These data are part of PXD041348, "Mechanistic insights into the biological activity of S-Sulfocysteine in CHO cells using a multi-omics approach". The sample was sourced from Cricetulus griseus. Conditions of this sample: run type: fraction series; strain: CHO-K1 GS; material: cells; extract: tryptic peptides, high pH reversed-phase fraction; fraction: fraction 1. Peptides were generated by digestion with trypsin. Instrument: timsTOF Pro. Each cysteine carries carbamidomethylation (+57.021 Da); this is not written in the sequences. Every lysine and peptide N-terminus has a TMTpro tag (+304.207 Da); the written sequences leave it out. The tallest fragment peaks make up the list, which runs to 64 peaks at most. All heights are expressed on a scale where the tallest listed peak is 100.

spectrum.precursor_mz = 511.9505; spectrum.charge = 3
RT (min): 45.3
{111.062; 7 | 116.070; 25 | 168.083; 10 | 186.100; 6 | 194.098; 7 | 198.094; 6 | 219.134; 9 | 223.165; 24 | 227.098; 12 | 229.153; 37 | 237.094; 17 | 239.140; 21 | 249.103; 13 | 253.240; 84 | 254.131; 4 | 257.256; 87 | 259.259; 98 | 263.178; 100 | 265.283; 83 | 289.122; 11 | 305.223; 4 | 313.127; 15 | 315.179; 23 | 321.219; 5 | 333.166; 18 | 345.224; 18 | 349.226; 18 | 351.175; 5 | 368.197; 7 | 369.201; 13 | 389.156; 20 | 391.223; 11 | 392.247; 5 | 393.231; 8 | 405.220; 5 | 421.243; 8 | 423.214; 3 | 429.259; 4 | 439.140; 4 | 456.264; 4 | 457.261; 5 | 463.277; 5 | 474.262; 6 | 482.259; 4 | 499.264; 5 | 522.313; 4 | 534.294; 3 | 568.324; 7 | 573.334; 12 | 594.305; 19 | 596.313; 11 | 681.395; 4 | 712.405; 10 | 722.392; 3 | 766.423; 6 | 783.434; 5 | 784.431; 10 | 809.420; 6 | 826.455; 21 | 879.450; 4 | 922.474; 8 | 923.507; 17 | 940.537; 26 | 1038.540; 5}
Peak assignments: 345.22 -> y3 +LGR, 474.26 -> y4 +E, 573.33 -> y5 +V, 940.54 -> y8 +PNR, 392.25 -> b1 +S, 594.31 -> b3 +SD, 712.41 -> y6-NH3, 826.46 -> y7-NH3, 923.51 -> y8-NH3, 1038.54 -> y9-NH3
Candidate sequences:
1) SSDPNRVELGR | probable
Modifications: only the fixed ones
Theoretical neutral mass: 1532.8232 Da
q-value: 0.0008
Organism: Cricetulus griseus
Residues whose order the peaks leave open: S2-D3, P4-R6, L9-R11